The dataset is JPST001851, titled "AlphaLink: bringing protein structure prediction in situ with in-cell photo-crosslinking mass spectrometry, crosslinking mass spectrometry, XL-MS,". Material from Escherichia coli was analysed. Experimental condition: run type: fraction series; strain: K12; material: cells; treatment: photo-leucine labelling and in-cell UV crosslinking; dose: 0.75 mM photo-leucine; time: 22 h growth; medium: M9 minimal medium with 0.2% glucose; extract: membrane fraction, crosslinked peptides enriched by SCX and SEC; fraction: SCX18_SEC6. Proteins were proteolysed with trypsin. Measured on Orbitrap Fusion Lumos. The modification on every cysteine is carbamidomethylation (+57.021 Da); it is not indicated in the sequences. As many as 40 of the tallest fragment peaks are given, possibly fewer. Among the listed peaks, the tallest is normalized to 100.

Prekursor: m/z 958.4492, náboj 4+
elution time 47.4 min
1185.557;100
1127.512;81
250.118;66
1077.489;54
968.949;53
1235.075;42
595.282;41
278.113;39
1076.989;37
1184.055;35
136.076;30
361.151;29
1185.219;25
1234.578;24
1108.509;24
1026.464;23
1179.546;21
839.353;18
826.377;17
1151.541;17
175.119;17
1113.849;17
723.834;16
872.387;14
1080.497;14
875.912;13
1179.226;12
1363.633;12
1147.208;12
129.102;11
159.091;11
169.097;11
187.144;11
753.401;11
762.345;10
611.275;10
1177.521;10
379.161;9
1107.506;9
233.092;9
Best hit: NYTITQRDDAGQTLTTDWVQWNRLDEDEQYR (confidence 99%)
Mods: none; Error: +2.8 ppm; Matched intensity: 83%; Protein match: Outer membrane protein assembly factor BamC (bamC, P0A903)
Matched peaks:
- 136.076: immonium Y
- 159.091: immonium W
- 175.119: y1
- 250.118: a2
- 278.113: b2
- 361.151: b3-18
- 379.161: b3
- 595.282: y4
- 723.834: b13-18^2
- 762.345: y11^2
- 826.377: y12^2
- 839.353: y6
- 875.912: y13^2
- 968.949: y14^2
- 1026.464: y15^2
- 1076.989: y16^2
- 1077.489: y16^2 M+1
- 1107.506: b9
- 1113.849: y27^3
- 1127.512: y17^2
- 1151.541: y28^3
- 1184.055: y18^2
- 1185.219: y29^3
- 1185.557: y29^3 M+1
- 1234.578: y19^2
- 1235.075: y19^2 M+1
- 1363.633: b12